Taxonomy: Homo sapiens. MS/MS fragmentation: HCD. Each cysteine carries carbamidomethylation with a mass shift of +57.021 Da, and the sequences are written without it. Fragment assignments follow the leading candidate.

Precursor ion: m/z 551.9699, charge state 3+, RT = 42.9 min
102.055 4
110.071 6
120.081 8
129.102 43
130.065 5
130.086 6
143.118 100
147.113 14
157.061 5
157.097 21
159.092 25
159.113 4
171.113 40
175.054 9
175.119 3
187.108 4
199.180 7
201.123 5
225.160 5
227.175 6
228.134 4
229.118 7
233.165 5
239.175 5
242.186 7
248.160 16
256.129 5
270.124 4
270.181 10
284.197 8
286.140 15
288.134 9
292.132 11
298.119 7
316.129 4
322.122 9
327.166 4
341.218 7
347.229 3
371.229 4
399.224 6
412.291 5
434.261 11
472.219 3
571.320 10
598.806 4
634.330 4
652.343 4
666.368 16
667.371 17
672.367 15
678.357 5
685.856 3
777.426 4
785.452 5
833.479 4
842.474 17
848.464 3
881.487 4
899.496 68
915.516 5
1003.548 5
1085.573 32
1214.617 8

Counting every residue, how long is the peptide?
It has 16 residues.

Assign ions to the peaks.
- y(1), 147.11
- y(2), 248.16
- y(3), 347.23
- y(4), 434.26
- y(5), 571.32
- y(6), 672.37
- y(7), 785.45
- y(8), 842.47
- y(9), 899.50
- y(10), 1085.57
- y(11), 1214.62
- y(13) 2+, 685.86
- b(2), 171.11
- b(3), 284.20
- b(4), 341.22
- y(1)-H2O, 129.10
- y(1)-NH3, 130.09
- y(9)-H2O, 881.49
- y(11)-H2O 2+, 598.81
- a(2), 143.12
- GV internal, 157.10
- SV-CO internal, 159.11
- SV internal, 187.11
- LL-CO internal, 199.18
- VT internal, 201.12
- LL internal, 227.18
- GGL internal, 228.13
- VE internal, 229.12
- LGV internal, 270.18
- GVE internal, 286.14
- EW-CO internal, 288.13
- EW-H2O internal, 298.12
- EW internal, 316.13
- LGVE internal, 399.22
- GVEW internal, 472.22
- imm E, 102.06
- imm H, 110.07
- imm W, 159.09

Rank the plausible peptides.
GLLGVEWGGLTHSVTK (confidence 99%)

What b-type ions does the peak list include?
b2, b3 and b4.

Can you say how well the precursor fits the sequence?
The calculated m/z equals 551.9701; accordingly, the error equals -0.4 ppm.